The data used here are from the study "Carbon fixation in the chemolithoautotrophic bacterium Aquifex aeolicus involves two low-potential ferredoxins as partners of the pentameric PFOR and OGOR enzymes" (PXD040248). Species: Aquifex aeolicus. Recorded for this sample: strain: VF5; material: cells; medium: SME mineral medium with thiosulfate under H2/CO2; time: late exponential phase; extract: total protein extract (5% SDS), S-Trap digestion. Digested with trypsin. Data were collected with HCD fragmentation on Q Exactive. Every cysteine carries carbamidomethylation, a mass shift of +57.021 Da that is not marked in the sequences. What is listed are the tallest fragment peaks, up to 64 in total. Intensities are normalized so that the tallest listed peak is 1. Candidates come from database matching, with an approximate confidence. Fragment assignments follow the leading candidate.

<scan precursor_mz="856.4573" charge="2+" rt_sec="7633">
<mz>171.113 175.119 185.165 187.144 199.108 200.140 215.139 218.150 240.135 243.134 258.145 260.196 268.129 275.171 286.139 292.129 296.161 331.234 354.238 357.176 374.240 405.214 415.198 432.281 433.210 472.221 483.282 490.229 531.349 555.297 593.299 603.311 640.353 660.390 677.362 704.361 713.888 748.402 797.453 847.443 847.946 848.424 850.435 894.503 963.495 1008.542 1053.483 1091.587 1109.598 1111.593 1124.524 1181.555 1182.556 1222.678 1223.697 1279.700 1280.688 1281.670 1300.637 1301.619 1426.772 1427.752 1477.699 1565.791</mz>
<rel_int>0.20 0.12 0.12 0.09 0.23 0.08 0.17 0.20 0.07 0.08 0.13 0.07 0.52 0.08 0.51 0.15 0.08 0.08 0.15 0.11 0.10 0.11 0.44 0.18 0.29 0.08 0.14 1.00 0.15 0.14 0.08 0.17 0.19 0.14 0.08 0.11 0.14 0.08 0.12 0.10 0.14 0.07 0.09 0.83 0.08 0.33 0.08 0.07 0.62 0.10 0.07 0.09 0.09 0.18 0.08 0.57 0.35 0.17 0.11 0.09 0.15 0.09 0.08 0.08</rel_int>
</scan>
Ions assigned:
171.113	a2
187.144	LT-CO internal
199.108	b2
200.140	y2-H2O
215.139	LT internal
218.150	y2
258.145	a3
268.129	b3-H2O
286.139	b3
292.129	SFG internal
331.234	y3
405.214	a4
415.198	b4-H2O
432.281	y4
433.210	b4
472.221	b5-H2O
490.229	b5
531.349	y5
555.297	y10++
603.311	b6
640.353	y12++
660.390	y6
677.362	PHEVTL internal
704.361	b7
713.888	y13++
748.402	y14-H2O++
797.453	y7
847.443	p-H2O++
847.946	p-NH3++
894.503	y8
1008.542	y9
1091.587	y10-H2O
1109.598	y10
1181.555	b11
1182.556	b11 iso1
1222.678	y11
1279.700	y12
1426.772	y13
1565.791	b15
Sequences that fit:
  [+27.9949]-GLSFGLTNPHEVTLAK (90%)
Elemental formula: C77H122N20O24 | Cleavages seen: 14 of 15 | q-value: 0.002 | Organism: Aquifex aeolicus | Observed mass: 1710.900 Da | Residues the ladder does not order: G1-L2